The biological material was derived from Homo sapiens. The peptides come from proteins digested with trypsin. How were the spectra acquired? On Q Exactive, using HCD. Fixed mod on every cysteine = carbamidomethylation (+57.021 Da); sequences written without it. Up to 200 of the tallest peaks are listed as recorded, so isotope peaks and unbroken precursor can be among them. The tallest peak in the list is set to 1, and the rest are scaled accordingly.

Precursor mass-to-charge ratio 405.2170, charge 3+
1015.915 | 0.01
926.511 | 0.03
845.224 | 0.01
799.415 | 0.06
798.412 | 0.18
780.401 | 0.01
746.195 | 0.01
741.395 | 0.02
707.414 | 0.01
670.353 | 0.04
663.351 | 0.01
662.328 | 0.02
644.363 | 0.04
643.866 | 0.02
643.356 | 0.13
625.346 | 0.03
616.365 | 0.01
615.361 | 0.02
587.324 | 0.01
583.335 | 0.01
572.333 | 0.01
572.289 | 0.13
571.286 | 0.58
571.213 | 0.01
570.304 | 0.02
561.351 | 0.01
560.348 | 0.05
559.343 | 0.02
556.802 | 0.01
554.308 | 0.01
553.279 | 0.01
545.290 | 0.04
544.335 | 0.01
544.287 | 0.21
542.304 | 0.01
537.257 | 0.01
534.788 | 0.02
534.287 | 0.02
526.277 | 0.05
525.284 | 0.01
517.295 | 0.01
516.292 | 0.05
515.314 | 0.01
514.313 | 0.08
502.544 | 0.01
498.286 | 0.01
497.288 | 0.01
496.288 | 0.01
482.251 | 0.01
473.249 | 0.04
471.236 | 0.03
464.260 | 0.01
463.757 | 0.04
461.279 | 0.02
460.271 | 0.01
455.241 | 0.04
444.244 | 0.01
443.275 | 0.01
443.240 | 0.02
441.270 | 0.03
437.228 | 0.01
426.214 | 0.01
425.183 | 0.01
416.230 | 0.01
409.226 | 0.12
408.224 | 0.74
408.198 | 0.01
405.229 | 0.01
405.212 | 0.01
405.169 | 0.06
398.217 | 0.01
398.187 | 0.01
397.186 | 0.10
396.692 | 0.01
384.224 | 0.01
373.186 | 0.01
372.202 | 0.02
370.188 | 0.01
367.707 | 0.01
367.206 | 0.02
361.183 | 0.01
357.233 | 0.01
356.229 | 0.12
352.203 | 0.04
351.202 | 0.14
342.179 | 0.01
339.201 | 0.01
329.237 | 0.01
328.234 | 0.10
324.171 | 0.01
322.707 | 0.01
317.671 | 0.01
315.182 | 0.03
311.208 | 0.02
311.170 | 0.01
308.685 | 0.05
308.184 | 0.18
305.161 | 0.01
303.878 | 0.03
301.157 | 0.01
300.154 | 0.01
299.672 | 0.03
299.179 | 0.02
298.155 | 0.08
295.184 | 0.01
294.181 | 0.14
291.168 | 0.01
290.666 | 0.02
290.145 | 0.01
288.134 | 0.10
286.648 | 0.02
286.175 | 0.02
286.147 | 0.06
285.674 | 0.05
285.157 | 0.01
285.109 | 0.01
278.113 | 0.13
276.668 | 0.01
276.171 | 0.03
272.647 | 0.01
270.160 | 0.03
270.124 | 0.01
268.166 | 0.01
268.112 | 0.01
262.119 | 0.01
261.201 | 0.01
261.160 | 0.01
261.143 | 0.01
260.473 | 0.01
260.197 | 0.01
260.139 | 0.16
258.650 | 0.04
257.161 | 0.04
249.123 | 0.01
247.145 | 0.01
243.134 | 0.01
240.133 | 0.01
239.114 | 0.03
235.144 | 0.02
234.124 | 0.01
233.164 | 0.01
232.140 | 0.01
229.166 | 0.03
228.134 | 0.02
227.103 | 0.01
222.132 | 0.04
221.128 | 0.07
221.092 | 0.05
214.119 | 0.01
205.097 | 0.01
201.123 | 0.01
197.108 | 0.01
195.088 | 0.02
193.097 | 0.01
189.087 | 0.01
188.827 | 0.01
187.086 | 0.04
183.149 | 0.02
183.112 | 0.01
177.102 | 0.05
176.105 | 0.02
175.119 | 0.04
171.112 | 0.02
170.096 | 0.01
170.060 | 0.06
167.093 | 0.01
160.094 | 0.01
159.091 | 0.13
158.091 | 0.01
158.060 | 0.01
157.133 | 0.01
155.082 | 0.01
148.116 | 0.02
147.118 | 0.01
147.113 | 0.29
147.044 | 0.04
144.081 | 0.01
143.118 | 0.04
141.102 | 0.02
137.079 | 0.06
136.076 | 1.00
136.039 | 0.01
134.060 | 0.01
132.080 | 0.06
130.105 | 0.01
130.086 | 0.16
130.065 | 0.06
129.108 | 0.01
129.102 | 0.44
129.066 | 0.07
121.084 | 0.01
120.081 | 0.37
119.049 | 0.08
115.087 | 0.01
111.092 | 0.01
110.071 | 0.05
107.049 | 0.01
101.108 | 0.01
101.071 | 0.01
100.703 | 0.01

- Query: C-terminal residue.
  The residue is lysine (K).

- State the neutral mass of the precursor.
  First m/z − 1.00728, then × 3: 1212.629 Da.

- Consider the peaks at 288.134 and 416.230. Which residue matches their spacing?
  Subtraction gives 128.096, which matches the residue mass of lysine (K) (128.095).

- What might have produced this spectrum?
  TWKGAVYGGFK
Match probability: 99%

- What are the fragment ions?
  147.113 (y1), 294.181 (y2), 351.202 (y3), 176.105 (y3 2+), 408.224 (y4), 571.286 (y5), 286.147 (y5 2+), 670.353 (y6), 741.395 (y7), 798.412 (y8), 926.511 (y9), 463.757 (y9 2+), 556.802 (y10 2+), 288.134 (b2), 416.230 (b3), 473.249 (b4), 544.287 (b5), 272.647 (b5 2+), 643.356 (b6), 129.102 (y1-H2O), 130.086 (y1-NH3), 276.171 (y2-H2O), 270.124 (b2-H2O), 398.217 (b3-H2O), 455.241 (b4-H2O), 526.277 (b5-H2O), 625.346 (b6-H2O), 260.139 (a2), 516.292 (a5), 615.361 (a6), 101.071 (int(GA-CO)), 129.066 (int(GA)), 143.118 (int(AV-CO)), 171.112 (int(AV)), 177.102 (int(GF-CO)), 193.097 (int(YG-CO)), 205.097 (int(GF)), 221.092 (int(YG)), 228.134 (int(GAV)), 257.161 (int(KGA)), 262.119 (int(GGF)), 278.113 (int(YGG)), 315.182 (int(WK)), 356.229 (int(KGAV)), 372.202 (int(WKG)), 425.183 (int(YGGF)), 443.240 (int(WKGA)), 101.108 (immonium K), 120.081 (immonium F), 136.076 (immonium Y), 159.091 (immonium W), 121.084 (immonium F isotope), 137.079 (immonium Y isotope), 148.116 (y1 isotope), 160.094 (immonium W isotope), 261.143 (a2 isotope), 286.648 (y5 2+ isotope), 295.184 (y2 isotope), 352.203 (y3 isotope), 357.233 (int(KGAV) isotope), 409.226 (y4 isotope), 444.244 (int(WKGA) isotope), 464.260 (y9 2+ isotope), 517.295 (a5 isotope), 545.290 (b5 isotope), 572.289 (y5 isotope), 616.365 (a6 isotope), 644.363 (b6 isotope), 799.415 (y8 isotope)

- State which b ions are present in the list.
  b2, b3, b4, b5 and b6.